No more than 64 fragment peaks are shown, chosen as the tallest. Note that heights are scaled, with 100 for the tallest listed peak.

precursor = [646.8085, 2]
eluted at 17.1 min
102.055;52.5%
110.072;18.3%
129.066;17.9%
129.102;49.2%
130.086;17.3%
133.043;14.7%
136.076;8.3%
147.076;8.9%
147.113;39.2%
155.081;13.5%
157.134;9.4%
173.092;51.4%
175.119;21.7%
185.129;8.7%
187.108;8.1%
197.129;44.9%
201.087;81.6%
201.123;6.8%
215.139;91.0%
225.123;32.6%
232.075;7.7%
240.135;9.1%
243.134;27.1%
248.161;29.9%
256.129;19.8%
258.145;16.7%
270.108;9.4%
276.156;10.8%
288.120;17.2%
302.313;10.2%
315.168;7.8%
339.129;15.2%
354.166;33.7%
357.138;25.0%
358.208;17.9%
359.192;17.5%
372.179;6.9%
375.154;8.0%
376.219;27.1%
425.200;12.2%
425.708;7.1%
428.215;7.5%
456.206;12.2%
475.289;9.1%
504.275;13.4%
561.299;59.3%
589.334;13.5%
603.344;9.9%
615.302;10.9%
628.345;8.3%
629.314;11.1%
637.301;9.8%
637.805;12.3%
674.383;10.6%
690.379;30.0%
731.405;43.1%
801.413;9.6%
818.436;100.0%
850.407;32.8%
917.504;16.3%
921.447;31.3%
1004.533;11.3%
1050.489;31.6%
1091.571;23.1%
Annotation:
147.113,y_1
248.161,y_2
376.219,y_3
475.289,y_4
589.334,y_5
690.379,y_6
850.407,y_7
425.708,y_7 2+
921.447,y_8
1050.489,y_9
243.134,b_2
372.179,b_3
129.102,y_1-H2O
130.086,y_1-NH3
358.208,y_3-H2O
359.192,y_3-NH3
225.123,b_2-H2O
354.166,b_3-H2O
425.200,b_4-H2O
102.055,a_1
215.139,a_2
637.805,precursor-H2O 2+
315.168,internal-TNV
133.043,Imm-C(cam)
ID: EIEAC(+57.02)TNVQTK (confidence 99%)
Formula: C52H89N15O21S; Calculated mass: 1291.6078 Da; Error: -4.2 ppm; Explained intensity: 44%; Cleavages seen: 9 of 10; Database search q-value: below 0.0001; Neutral mass: 1291.602 Da
Another precursor seems to contribute: AESSVSGIGGAQTK (2+, m/z 646.33): b_2 201.087, b_3 288.120, b_4 375.154, y_5 504.275, y_6 561.299, y_7 674.383, y_8 731.405, y_9 818.436, y_10 917.504, y_11 1004.533, y_12 1091.571

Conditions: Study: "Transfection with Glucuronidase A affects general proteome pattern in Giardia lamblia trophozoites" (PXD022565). Source organism: Giardia duodenalis assemblage B. Experimental condition: strain: WBC6; material: trophozoites; genotype: wild type (untransfected); medium: modified TYI-S-33. The protein sample was treated with trypsin for digestion. MS instrument: Q Exactive HF | fragmentation: HCD.